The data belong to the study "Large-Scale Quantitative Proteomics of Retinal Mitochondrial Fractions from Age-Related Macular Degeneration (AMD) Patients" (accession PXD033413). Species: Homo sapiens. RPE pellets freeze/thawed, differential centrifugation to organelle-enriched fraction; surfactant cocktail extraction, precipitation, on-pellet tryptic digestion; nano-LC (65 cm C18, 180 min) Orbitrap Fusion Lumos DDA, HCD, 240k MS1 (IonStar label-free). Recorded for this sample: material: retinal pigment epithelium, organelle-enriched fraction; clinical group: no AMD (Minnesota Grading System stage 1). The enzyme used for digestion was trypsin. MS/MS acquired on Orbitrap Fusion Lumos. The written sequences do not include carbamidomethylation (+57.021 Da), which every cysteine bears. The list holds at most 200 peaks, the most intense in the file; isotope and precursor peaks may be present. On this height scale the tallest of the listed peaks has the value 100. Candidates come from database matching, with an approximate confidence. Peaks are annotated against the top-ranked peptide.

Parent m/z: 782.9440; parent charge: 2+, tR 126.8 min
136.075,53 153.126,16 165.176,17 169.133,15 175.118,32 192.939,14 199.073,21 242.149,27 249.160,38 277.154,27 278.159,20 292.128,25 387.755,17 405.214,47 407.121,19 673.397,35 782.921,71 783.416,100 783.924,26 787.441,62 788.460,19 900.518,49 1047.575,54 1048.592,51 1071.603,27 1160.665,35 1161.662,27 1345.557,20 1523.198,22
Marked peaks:
175.118,y1 +R
673.397,y6
787.441,y7 +N
900.518,y8 +L
1047.575,y9 +F
1160.665,y10 +L
277.154,b2 +IY
405.214,b3 +Q
249.160,a2
242.149,int QL
292.128,int YQ
136.075,Y immonium
1161.662,y10 iso1
Putative peptide: IYQLFLNGNLLTR
Confidence: firm, 99%
Calculated mass: 1563.8773 Da; Error: -2.5 ppm; Cleavages seen: 7 of 12; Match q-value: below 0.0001; Species: Homo sapiens; Order not shown by the fragments: I1-Y2, G8-T12